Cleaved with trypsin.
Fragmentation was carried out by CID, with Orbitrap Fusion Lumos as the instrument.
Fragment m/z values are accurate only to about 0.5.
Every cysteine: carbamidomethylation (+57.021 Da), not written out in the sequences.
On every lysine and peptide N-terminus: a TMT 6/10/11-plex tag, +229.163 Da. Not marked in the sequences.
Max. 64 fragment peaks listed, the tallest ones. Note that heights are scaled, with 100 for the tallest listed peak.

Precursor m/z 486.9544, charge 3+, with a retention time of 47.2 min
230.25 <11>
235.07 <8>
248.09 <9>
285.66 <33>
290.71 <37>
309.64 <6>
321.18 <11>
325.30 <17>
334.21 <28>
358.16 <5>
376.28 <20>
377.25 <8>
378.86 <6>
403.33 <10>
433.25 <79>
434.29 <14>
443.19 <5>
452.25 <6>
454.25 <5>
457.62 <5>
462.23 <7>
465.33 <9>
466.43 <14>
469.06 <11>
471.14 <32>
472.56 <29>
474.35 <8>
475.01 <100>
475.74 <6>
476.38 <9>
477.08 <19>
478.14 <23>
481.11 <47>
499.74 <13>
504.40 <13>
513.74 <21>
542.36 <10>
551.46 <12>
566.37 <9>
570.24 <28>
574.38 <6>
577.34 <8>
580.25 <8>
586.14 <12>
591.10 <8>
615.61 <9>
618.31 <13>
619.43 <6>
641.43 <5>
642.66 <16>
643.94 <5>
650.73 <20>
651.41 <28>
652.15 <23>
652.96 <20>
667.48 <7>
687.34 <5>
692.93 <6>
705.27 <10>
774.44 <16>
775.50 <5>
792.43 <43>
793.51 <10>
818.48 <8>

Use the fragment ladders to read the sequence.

Given a precursor m/z of 486.9544 and a charge of 3+, the neutral mass equals 1457.841 Da.

y series from the C-terminal end, starting value H2O + H+ (19.018):
y1 376.28: +357.26 = K(+229.16)
y2 433.25: +56.97 = G
y3 570.24: +136.99 = H
y4 667.48: +97.24 = P
What is left from the last y ion to MH+: 791.37 = an unassigned stretch

b ladder from the N-terminus, baseline proton = 1.007:
b1 358.16: +357.15 = Q with the terminal +229.16
b2 471.14: +112.98 = L/I
b3 618.31: +147.17 = F
b4 705.27: +86.96 = S
b5 792.43: +87.16 = S

matched_peptide = QLFSSPHGK; calculated_mass = 1457.840 Da. Caveat: nothing in these steps tells L from I.

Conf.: near certain, 99%
Explained peaks: {"y1": 376.28, "y2": 433.25, "y3": 570.24, "y3++": 285.66, "y4": 667.48, "y4++": 334.21, "y8++": 551.46, "b1": 358.16, "b2": 471.14, "b3": 618.31, "b4": 705.27, "b5": 792.43, "b7++": 513.74, "b2-NH3": 454.25, "b4-H2O": 687.34, "a2": 443.19, "b8++ or y8-H2O++": 542.36, "prec-H2O+++": 481.11, "y2 isotope": 434.29, "b3 isotope": 619.43, "b5 isotope": 793.51}